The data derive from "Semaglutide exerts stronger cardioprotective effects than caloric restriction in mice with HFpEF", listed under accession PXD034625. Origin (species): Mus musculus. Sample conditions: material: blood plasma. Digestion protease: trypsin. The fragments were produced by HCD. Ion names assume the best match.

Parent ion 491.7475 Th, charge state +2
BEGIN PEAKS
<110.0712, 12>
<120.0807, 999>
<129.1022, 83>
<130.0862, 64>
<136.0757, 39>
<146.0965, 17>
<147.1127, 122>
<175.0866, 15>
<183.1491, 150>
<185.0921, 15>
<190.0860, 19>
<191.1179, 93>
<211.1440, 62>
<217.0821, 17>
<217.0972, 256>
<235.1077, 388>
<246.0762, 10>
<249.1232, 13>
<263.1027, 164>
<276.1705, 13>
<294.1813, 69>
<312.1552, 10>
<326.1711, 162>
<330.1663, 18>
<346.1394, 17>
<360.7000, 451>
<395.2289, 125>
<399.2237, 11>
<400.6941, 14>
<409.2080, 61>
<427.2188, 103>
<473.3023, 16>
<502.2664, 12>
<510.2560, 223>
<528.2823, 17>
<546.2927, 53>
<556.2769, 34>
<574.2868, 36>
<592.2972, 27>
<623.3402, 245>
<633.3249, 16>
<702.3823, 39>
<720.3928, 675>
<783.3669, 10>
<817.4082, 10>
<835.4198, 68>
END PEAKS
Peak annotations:
y1+ +K 147.1127
y2+ +F 294.1813
y3+ +T 395.2289
y4+ +D 510.2560
y5+ +L 623.3402
y6+ +P 720.3928
y6++ 360.7000
y7+ +D 835.4198
b2+ +FD 263.1027
y1-H2O+ 129.1022
y1-NH3+ 130.0862
y2-H2O+ 276.1705
y6-H2O+ 702.3823
y7-H2O+ 817.4082
y7-H2O++ 409.2080
a2+ 235.1077
internal PL-CO 183.1491
internal PL 211.1440
internal DT 217.0821
internal TF 249.1232
internal LDT-H2O 312.1552
internal DPL 326.1711
internal LDT 330.1663
internal PLDT 427.2188
internal PLDTF 574.2868
imm(F) 120.0807
Suggested sequence: FDPLDTFK
Posterior probability: 99%
PTMs: none
Molecular formula: C47H67N9O14
Precursor error: -0.3 ppm
Share of listed intensity explained: 86%
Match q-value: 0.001
From protein: Serine protease inhibitor A3N (Serpina3n, Q91WP6)
Position in protein: 219-226
Protein's organism: Mus musculus
Termini: one end was not made by the enzyme